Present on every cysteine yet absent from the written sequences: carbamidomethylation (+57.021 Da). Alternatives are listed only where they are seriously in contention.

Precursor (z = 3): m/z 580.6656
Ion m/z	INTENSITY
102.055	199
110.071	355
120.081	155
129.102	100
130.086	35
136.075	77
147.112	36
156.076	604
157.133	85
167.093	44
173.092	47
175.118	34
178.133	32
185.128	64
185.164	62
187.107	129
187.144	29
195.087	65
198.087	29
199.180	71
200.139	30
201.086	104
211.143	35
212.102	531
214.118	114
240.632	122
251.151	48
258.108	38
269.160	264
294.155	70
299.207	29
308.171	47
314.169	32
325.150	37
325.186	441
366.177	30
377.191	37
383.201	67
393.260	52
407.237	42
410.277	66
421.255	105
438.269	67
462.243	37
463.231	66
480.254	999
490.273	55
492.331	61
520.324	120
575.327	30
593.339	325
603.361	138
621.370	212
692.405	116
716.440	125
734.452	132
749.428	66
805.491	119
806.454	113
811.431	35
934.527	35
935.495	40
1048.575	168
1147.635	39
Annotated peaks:
m/z 156.08: y1
m/z 269.16: y2
m/z 383.20: y3
m/z 480.25: y4
m/z 240.63: y4++
m/z 593.34: y5
m/z 692.41: y6
m/z 749.43: y7
m/z 806.45: y8
m/z 935.50: y9
m/z 421.26: b4
m/z 520.32: b5
m/z 621.37: b6
m/z 734.45: b7
m/z 805.49: b8
m/z 934.53: b9
m/z 1048.58: b11
m/z 1147.64: b12
m/z 251.15: y2-H2O
m/z 366.18: y3-NH3
m/z 462.24: y4-H2O
m/z 463.23: y4-NH3
m/z 603.36: b6-H2O
m/z 716.44: b7-H2O
m/z 199.18: a2
m/z 393.26: a4
m/z 492.33: a5
m/z 157.13: internal-IA-CO
m/z 167.09: internal-GH-CO
m/z 173.09: internal-AE-CO
m/z 185.13: internal-IA
m/z 195.09: internal-GH
m/z 201.09: internal-AE
m/z 211.14: internal-LP
m/z 212.10: internal-PN
m/z 214.12: internal-GGV
m/z 258.11: internal-AEG
m/z 294.16: internal-GHV
m/z 308.17: internal-LGH
m/z 314.17: internal-IAE
m/z 325.19: internal-LPN
m/z 407.24: internal-LGHV
m/z 438.27: internal-LPNI
m/z 102.06: imm(E)
m/z 110.07: imm(H)
Peptide candidates:
  LLGHVTIAEGGVLPNIH (99%)
PTMs: none
Molecular formula: C79H130N22O22
Monoisotopic mass: 1738.9730 Da
Precursor error: +1.1 ppm
Explained intensity: 87%
Measured neutral mass: 1738.975 Da
Cleavage: one end was not made by the enzyme

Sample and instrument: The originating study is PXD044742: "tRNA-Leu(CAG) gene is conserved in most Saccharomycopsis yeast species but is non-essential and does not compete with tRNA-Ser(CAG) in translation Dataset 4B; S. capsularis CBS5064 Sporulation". In terms of species, the sample is from Saccharomycopsis capsularis. The sample: strain: CBS 5064; material: cells; treatment: sporulation conditions; medium: YM agar; time: 24 days at 25 °C. The enzyme used for digestion was trypsin. Spectra from Q Exactive. Peaks come from MaxQuant's processed lists, in which most multiply charged fragments are given as 1+.